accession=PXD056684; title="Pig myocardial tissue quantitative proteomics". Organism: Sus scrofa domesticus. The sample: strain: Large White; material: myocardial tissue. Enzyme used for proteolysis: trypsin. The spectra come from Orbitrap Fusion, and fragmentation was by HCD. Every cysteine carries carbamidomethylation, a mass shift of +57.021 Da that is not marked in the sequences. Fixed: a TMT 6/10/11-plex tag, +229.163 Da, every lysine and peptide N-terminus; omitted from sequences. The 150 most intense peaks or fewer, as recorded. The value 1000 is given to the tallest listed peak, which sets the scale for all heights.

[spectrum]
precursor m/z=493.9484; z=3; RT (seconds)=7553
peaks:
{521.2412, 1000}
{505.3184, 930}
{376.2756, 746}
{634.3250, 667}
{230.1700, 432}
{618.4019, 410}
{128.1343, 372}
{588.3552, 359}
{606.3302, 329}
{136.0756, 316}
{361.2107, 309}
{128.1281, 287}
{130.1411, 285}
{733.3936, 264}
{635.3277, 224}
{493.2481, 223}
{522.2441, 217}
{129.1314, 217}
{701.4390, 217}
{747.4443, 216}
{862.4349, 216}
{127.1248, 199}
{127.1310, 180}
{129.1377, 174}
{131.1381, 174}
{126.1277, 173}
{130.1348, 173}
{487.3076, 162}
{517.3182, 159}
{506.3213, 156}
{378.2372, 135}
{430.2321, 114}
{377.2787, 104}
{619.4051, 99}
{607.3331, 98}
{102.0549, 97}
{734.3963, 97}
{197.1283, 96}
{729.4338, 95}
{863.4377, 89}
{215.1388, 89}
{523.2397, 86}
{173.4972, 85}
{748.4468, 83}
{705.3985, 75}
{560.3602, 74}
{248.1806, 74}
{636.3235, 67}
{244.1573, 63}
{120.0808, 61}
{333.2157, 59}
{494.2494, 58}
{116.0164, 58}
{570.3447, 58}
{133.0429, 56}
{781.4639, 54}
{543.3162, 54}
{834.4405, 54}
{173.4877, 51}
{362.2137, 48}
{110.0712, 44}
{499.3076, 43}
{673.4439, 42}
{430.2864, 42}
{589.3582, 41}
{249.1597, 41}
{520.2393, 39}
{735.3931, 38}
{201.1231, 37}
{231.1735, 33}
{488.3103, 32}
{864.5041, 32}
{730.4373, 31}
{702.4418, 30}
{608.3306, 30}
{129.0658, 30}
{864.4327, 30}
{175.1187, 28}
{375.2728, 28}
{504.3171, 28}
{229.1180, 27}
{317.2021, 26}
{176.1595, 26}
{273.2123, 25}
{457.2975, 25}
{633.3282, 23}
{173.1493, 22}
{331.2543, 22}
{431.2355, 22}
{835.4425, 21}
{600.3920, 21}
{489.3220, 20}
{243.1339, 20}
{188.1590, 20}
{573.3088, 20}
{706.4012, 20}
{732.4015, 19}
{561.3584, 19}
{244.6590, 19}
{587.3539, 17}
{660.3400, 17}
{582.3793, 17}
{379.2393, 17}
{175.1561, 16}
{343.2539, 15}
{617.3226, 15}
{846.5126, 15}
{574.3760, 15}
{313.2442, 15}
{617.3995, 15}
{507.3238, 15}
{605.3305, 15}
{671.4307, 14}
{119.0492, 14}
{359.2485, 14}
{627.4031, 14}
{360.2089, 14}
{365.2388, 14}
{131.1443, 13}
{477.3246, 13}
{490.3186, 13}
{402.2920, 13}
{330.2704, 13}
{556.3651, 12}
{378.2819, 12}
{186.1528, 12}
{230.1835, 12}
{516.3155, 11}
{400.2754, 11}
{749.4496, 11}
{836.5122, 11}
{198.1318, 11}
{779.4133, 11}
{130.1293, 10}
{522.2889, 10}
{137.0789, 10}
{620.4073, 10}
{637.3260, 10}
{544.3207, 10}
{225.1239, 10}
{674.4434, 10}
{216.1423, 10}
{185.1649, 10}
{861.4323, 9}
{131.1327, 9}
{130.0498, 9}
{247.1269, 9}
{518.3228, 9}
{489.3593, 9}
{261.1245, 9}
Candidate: MCLVEIEK, 99%
Mass error: -0.6 ppm
Backbone bonds with an ion: 7 of 7
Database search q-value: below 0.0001
Observed mass: 1478.823 Da
Order taken from the database: none
Peak identities: 376.2756 [y(1) +K], 505.3184 [y(2) +E], 618.4019 [y(3) +I], 747.4443 [y(4) +E], 846.5126 [y(5) +V], 361.2107 [b(1) +M], 521.2412 [b(2) +C], 634.3250 [b(3) +L], 733.3936 [b(4) +V], 862.4349 [b(5) +E], 359.2485 [y(1)-NH3], 487.3076 [y(2)-H2O], 244.1573 [y(2)-H2O++], 600.3920 [y(3)-H2O], 729.4338 [y(4)-H2O], 333.2157 [a(1)], 606.3302 [a(3)], 705.3985 [a(4)], 834.4405 [a(5)], 201.1231 [int. VE-CO], 215.1388 [int. EI-CO], 225.1239 [int. EI-H2O], 229.1180 [int. VE], 243.1339 [int. EI], 102.0549 [Imm-E], 133.0429 [Imm-C(cam)], 230.1700 [cleaved tag], 126.1277 [reporter], 127.1248 [reporter], 127.1310 [reporter], 128.1281 [reporter], 128.1343 [reporter], 129.1314 [reporter], 129.1377 [reporter], 130.1293 [reporter], 130.1348 [reporter], 130.1411 [reporter], 131.1327 [reporter], 131.1381 [reporter], 131.1443 [reporter], 216.1423 [int. EI-CO M+1], 231.1735 [cleaved tag M+1], 244.6590 [y(2)-H2O++ M+1], 362.2137 [b(1) M+1], 377.2787 [y(1) M+1], 378.2819 [y(1) M+2], 488.3103 [y(2)-H2O M+1], 506.3213 [y(2) M+1], 507.3238 [y(2) M+2], 522.2441 [b(2) M+1], 607.3331 [a(3) M+1], 608.3306 [a(3) M+2], 619.4051 [y(3) M+1], 620.4073 [y(3) M+2], 635.3277 [b(3) M+1], 706.4012 [a(4) M+1], 730.4373 [y(4)-H2O M+1], 734.3963 [b(4) M+1], 735.3931 [b(4) M+2], 748.4468 [y(4) M+1], 749.4496 [y(4) M+2], 835.4425 [a(5) M+1], 863.4377 [b(5) M+1]